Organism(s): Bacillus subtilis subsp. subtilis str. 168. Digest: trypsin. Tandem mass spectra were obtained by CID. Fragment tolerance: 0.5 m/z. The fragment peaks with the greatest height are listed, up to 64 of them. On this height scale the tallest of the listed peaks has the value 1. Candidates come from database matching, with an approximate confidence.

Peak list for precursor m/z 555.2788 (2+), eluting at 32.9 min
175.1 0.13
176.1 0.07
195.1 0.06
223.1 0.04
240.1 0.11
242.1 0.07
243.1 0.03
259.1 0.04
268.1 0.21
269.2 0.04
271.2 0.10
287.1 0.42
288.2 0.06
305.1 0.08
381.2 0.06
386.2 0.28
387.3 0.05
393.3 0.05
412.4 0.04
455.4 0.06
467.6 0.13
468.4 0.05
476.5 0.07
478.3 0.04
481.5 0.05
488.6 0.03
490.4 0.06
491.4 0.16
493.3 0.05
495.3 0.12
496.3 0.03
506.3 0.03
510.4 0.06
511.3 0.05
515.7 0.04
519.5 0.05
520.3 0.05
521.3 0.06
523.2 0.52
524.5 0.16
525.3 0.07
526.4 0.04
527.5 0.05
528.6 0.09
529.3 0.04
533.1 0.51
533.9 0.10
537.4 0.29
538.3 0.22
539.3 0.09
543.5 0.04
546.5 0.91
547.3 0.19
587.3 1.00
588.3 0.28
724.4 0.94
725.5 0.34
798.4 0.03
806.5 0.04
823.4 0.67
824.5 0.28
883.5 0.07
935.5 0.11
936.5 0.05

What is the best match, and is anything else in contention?
* [+57.0215]-TQVHPWER - 85%

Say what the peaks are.
175.1 -> y1 | 490.4 -> y3 | 587.3 -> y4 | 724.4 -> y5 | 823.4 -> y6 | 287.1 -> b2 | 386.2 -> b3 | 523.2 -> b4 | 935.5 -> b7 | 506.3 -> b4-NH3 | 259.1 -> a2 | 495.3 -> a4 | 546.5 -> p-H2O(2+) | 387.3 -> b3 M+1 | 588.3 -> y4 M+1 | 725.5 -> y5 M+1 | 824.5 -> y6 M+1 | 936.5 -> b7 M+1

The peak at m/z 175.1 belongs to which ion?
m/z: 175.1 | Ion: y1 | Description: the last residue (R), charge 1+

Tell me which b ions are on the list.
b2, b3, b4 and b7.

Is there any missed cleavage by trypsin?
None present.

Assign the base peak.
The ion y4 accounts for m/z 587.3: the last 4 residues (PWER), charge 1+.